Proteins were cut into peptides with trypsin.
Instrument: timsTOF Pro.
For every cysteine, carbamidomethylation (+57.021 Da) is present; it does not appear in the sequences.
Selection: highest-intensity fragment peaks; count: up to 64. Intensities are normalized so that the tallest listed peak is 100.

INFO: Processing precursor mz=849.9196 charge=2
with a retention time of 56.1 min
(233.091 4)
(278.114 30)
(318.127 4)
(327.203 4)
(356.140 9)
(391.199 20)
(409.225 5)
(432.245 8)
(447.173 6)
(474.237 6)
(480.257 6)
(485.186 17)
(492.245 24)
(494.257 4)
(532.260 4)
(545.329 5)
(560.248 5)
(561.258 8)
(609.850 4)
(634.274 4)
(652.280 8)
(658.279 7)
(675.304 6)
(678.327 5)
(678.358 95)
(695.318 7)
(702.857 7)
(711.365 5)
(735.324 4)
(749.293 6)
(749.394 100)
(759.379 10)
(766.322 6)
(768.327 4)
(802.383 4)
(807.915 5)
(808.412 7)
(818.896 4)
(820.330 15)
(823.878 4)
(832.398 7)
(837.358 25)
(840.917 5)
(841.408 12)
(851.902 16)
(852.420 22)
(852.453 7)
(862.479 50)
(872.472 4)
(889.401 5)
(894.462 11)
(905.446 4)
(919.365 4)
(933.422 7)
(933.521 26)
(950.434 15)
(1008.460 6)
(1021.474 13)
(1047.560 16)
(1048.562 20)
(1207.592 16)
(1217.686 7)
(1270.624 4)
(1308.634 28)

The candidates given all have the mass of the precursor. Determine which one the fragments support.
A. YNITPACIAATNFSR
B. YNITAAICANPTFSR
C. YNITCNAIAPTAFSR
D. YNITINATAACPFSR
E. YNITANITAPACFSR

Answer: C

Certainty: very strong
Peak assignments:
- 278.11: b(2)
- 391.20: b(3)
- 409.23: y(3)
- 474.24: b(4)-H2O
- 480.26: y(4)
- 492.25: b(4)
- 652.28: b(5)
- 678.36: y(6)
- 702.86: y(13)-NH3²⁺
- 711.37: y(13)²⁺
- 749.29: b(6)-NH3
- 749.39: y(7)
- 759.38: y(14)-H2O²⁺
- 766.32: b(6)
- 820.33: b(7)-NH3
- 837.36: b(7)
- 840.92: parent-H2O²⁺
- 841.41: parent-NH3²⁺
- 862.48: y(8)
- 933.42: b(8)-NH3
- 933.52: y(9)
- 950.43: b(8)
- 1021.47: b(9)
- 1047.56: y(10)
- 1048.56: y(10) isotope
- 1207.59: y(11)
- 1308.63: y(12)